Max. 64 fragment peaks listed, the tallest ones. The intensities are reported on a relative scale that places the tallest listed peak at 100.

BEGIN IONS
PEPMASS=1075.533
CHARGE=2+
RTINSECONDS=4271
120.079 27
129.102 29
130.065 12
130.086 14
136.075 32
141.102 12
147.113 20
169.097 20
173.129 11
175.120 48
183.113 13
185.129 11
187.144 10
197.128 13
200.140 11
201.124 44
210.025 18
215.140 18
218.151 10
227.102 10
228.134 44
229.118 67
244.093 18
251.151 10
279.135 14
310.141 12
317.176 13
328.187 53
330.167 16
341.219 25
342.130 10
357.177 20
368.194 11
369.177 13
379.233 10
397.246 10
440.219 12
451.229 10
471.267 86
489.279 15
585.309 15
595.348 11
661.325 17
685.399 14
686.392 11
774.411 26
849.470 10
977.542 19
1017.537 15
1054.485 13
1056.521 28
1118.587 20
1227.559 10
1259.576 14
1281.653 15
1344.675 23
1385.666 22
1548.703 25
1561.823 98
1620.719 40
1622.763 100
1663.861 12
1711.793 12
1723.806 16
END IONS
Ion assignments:
175.120,y1 +R
489.279,y4 +LNS
661.325,y6 +GD
774.411,y7 +I
1017.537,y10 +GSV
1118.587,y11 +T
1281.653,y12 +Y
1622.763,y15 +PED
1723.806,y16 +T
229.118,b2 +VE
328.187,b3 +V
471.267,y4-H2O
1259.576,b12-H2O
201.124,a2
342.130,PED internal
397.246,VVTP internal
136.075,imm. Y
Match: VEVVTPEDYTGSVIGDLNSR - 99%
Formula: C92H148N24O35; Intensity explained: 41%; Bonds covered: 11 of 19; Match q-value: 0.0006; Residues whose order the peaks leave open: V1-E2, P6-D8, G11-V13, G15-D16, L17-S19

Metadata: The digestion used trypsin. Spectrometer: Q Exactive.